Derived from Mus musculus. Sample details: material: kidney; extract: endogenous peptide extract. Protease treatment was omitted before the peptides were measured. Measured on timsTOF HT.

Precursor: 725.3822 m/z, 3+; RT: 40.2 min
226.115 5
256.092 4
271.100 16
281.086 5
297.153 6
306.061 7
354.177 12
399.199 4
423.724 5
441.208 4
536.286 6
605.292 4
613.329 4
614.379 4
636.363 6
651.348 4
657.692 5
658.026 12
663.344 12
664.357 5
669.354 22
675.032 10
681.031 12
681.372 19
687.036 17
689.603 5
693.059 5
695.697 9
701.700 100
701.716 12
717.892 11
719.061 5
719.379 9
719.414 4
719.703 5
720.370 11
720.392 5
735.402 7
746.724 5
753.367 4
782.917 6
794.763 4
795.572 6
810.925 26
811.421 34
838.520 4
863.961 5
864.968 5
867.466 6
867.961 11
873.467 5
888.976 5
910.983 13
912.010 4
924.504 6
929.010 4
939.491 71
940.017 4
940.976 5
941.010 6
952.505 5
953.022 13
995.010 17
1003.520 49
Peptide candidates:
1. APQGSLGEYLFERLTLKHD, very high, 99%
Chemical formula: C98H152N26O30 | Calculated monoisotopic mass: 2173.1168 Da | Intensity explained: 61% | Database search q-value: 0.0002 | Observed mass: 2173.125 Da | Order taken from the database: G7-E8, L10-L14, T15-L16, H18-D19
Fragment ions:
| m/z | ion |
|---|---|
| 271.10 | y2 |
| 297.15 | b3 |
| 354.18 | b4 |
| 399.20 | y3 |
| 441.21 | b5 |
| 536.29 | b6-H2O |
| 613.33 | y5 |
| 636.36 | y10++ |
| 669.35 | y17+++ |
| 701.70 | y18+++ |
| 717.89 | y11++ |
| 719.38 | parent-H2O+++ |
| 719.70 | parent-NH3+++ |
| 810.93 | y13++ |
| 811.42 | y13++ isotope |
| 867.47 | y14++ |
| 867.96 | y14++ isotope |
| 910.98 | y15++ |
| 939.49 | y16++ |
| 952.51 | b17++ |
| 995.01 | y17-NH3++ |
| 1003.52 | y17++ |